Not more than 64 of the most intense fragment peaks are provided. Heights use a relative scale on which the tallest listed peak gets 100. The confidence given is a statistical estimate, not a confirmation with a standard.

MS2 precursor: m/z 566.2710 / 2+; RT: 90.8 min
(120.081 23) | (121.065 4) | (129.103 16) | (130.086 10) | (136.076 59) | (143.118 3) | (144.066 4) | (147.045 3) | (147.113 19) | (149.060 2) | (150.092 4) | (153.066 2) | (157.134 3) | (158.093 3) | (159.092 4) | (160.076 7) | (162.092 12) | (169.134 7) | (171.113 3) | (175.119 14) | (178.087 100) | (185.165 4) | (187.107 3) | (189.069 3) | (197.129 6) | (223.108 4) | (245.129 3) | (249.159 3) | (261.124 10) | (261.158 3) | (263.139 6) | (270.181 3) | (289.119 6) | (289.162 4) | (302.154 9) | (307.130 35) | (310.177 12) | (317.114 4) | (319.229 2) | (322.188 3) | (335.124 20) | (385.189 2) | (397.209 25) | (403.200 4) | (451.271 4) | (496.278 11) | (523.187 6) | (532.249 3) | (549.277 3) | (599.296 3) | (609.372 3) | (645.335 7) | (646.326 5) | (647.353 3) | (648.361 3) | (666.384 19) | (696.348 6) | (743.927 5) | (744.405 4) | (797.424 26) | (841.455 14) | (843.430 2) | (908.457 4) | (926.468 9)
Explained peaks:
* 147.113 = y1
* 310.177 = y2
* 397.209 = y3
* 496.278 = y4
* 666.384 = y6
* 797.424 = y7
* 926.468 = y8
* 335.124 = b2
* 523.187 = b4
* 129.103 = y1-H2O
* 130.086 = y1-NH3
* 908.457 = y8-H2O
* 317.114 = b2-H2O
* 178.087 = a1
* 307.130 = a2
* 143.118 = internal-GL-CO
* 171.113 = internal-GL
* 187.107 = internal-VS
* 189.069 = internal-MG
* 270.181 = internal-GLV
* 302.154 = internal-MGL
* 136.076 = immonium Y
Proposed peptide: (ac)-YEMGLVSYK
Posterior probability: 0.85
Other candidates: something else (0.15)
Modified residues: acetylation on the N-terminus
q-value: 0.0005
Measured neutral mass: 1130.527 Da
Order not shown by the fragments: none

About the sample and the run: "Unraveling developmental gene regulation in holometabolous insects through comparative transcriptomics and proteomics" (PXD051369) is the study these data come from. The sample was obtained from Bombyx mori. The sample: material: whole animal; time: egg, freshly laid (white); stage: egg. The digest was prepared with trypsin. The fragmentation method was HCD, and the measurements were made on Orbitrap Exploris 480.